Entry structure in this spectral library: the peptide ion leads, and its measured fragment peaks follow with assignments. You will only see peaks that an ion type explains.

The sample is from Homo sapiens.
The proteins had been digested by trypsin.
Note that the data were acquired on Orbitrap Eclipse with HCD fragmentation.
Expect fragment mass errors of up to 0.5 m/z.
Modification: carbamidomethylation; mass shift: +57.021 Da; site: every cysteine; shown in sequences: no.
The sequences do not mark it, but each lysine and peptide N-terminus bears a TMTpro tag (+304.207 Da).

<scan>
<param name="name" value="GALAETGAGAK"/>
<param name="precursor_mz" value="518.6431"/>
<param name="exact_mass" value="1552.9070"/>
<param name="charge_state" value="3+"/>
<mz_values>309.3 362.3 373.9 415.4 424.4 433.3 443.9 451.5 452.4 522.5 523.4 546.4 547.4 579.5 580.5 617.5 618.5 650.6 707.5 708.5 746.5 747.6 808.6 847.6</mz_values>
<intensity_values>17 5 14 38 5 26 57 88 13 35 3 93 20 100 17 90 14 16 19 6 54 15 4 9</intensity_values>
<label>"b4(2+)" "b1" "b5(2+)" "b2-18 or b6-18(2+)" "b6(2+)" "b2" "b7-18(2+)" "y1" "y1+i" "y2" "y2+i" "b3" "b3+i" "y3" "y3+i" "b4" "b4+i" "y4" "y5" "y5+i" "b5" "b5+i" "y6" "b6"</label>
</scan>
Confidence in the match: high, 99%

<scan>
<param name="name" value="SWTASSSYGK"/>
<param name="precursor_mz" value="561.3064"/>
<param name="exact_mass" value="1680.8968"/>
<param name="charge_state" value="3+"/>
<mz_values>336.5 392.3 410.4 419.3 451.4 452.3 508.4 509.5 550.4 578.5 661.4 662.5 671.5 672.6 679.5 680.7 750.6 751.5 758.6 819.5 837.7 845.6 906.6 993.6</mz_values>
<intensity_values>9 25 5 7 57 7 100 9 9 14 28 11 27 9 28 6 28 6 13 7 10 5 7 16</intensity_values>
<label>"y3(2+)" "b1" "b5-18(2+)" "b5(2+)" "y1" "y1+i" "y2" "y2+i" "a2" "b2" "b3-18" "b3-18+i" "y3" "y3+i" "b3" "b3+i" "b4" "b4+i" "y4" "b5-18" "b5" "y5" "b6-18" "b7-18"</label>
</scan>
Confidence in the match: high, 99%

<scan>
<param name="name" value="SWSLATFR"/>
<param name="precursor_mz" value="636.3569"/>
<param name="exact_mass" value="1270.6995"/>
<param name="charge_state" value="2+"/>
<mz_values>322.2 364.4 392.2 423.3 578.6 627.5 665.4 849.7 880.6 950.7 1097.5</mz_values>
<intensity_values>29 32 18 30 27 46 100 32 30 18 28</intensity_values>
<label>"y2" "a1" "b1" "y3" "b2" "precursor-18(2+)" "b3" "b5" "y7" "b6" "b7"</label>
</scan>
Confidence in the match: high, 99%

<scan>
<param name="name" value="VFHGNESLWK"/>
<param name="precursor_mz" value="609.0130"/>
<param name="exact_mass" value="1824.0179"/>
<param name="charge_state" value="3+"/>
<mz_values>344.7 373.3 376.3 404.3 430.3 433.4 451.4 452.2 494.9 538.3 551.5 586.1 620.4 637.4 638.4 688.4 745.6 750.6</mz_values>
<intensity_values>60 31 12 25 55 16 100 14 55 47 60 63 17 95 30 25 17 30</intensity_values>
<label>"b3(2+)" "b4(2+)" "a1" "b1" "b5(2+)" "y1-18" "y1" "y1+i" "b6(2+)" "b7(2+)" "b2" "b8-18(2+)" "y2-17" "y2" "y2+i" "b3" "b4" "y3"</label>
</scan>
Confidence in the match: high, 99%